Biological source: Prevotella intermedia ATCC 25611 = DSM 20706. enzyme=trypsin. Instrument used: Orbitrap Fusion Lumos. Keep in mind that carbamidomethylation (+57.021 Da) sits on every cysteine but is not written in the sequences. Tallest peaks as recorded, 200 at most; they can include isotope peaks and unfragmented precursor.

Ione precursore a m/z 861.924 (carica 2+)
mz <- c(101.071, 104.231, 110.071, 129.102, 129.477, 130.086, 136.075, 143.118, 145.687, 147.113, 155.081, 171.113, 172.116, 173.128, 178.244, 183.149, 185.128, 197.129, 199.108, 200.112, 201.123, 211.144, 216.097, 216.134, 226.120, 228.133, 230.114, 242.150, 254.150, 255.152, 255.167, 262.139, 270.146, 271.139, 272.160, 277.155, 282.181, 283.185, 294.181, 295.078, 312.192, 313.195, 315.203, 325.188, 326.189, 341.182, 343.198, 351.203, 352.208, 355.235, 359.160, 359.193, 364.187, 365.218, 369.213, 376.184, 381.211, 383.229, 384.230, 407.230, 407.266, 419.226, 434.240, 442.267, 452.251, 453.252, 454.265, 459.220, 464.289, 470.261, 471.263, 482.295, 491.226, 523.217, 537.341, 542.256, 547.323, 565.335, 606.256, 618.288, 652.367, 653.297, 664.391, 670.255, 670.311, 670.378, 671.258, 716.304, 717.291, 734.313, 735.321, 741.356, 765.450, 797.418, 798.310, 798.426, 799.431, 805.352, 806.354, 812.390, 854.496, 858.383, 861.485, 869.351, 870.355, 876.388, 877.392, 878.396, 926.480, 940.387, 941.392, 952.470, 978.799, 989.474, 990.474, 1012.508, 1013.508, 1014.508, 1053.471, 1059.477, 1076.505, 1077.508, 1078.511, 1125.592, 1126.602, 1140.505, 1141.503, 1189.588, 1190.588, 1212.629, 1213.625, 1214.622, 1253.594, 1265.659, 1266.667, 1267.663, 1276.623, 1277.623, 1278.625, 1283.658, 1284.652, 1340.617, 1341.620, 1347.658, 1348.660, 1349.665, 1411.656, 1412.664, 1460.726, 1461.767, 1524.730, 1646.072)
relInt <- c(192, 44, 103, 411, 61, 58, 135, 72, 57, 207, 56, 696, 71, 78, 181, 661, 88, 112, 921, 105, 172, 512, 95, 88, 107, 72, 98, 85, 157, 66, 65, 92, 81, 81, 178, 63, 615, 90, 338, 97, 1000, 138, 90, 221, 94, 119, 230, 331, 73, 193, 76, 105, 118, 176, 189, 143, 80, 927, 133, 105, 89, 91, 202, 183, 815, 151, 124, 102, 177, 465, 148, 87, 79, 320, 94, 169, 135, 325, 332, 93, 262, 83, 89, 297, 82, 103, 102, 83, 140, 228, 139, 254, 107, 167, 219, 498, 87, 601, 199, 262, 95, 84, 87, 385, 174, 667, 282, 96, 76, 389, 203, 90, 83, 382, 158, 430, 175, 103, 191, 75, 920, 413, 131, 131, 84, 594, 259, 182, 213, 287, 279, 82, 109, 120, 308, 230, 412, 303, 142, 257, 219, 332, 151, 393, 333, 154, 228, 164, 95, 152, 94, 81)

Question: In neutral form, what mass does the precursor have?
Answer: The calculation (m/z − 1.00728) × 2 returns 1721.833 Da.

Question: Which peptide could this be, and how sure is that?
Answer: TPIASISLAAQM(+15.99)M(+15.99)NDK (confidence 0.99)

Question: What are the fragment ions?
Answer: 312.192 b3, 383.229 b4, 199.108 b2, 1076.505 y10-CH4SO, 452.251 b5-H2O, 171.113 a2, 876.388 y8-CH4SO, 183.149 PI-CO internal, 282.181 PIA internal, 805.352 y7-CH4SO, 1140.505 y10, 211.144 PI internal, 470.261 b5, 1077.508 y10-CH4SO isotope, 1276.623 y12-CH4SO, 129.102 y1-H2O, 1347.658 b13, 940.387 y8, 869.351 y7, 989.474 y9-CH4SO, 294.181 b3-H2O, 1348.660 b13 isotope, 606.256 y5-CH4SO, 1340.617 y12, 565.335 b6-H2O, 523.217 y4, 1277.623 y12-CH4SO isotope, 670.255 y5, 877.392 y8-CH4SO isotope, 652.367 b7-H2O, 1141.503 y10 isotope, 343.198 SLAA internal, 734.313 y6-CH4SO, 1411.656 y13, 798.310 y6, 1190.588 y11-CH4SO isotope, 147.113 y1, 941.392 y8 isotope, 806.354 y7-CH4SO isotope, 355.235 a4, 101.071 Q immonium, 1053.471 y9, 369.213 PIAS internal, 442.267 a5, 1189.588 y11-CH4SO, 272.160 IAS internal, 365.218 b4-H2O, 870.355 y7 isotope, 201.123 SI internal, 1412.664 y13 isotope, 990.474 y9-CH4SO isotope, 254.150 IAS-H2O internal, 1349.665 b13 2nd isotope, 1341.620 y12 isotope, 453.252 b5-H2O isotope, 471.263 b5 isotope, 376.184 y3, 1278.625 y12-CH4SO 2nd isotope, 735.321 y6-CH4SO isotope, 313.195 b3 isotope, 384.230 b4 isotope, 1078.511 y10-CH4SO 2nd isotope, 1253.594 y11, 765.450 b8-H2O, 200.112 b2 isotope, 359.193 ASIS internal, 670.378 b7, 671.258 y5 isotope, 459.220 y4-CH4SO, 295.078 M(+15.99)M(+15.99) internal, 878.396 y8-CH4SO 2nd isotope, 854.496 b9, 1524.730 y14, 618.288 y11-H2O^2, 262.139 y2, 283.185 PIA internal isotope, 185.128 IA internal, 482.295 PIASI internal, 271.139 AAQ internal, 173.128 SI-CO internal, 359.160 y3-NH3, 172.116 a2 isotope, 255.152 IAS-H2O internal isotope, 130.086 y1-NH3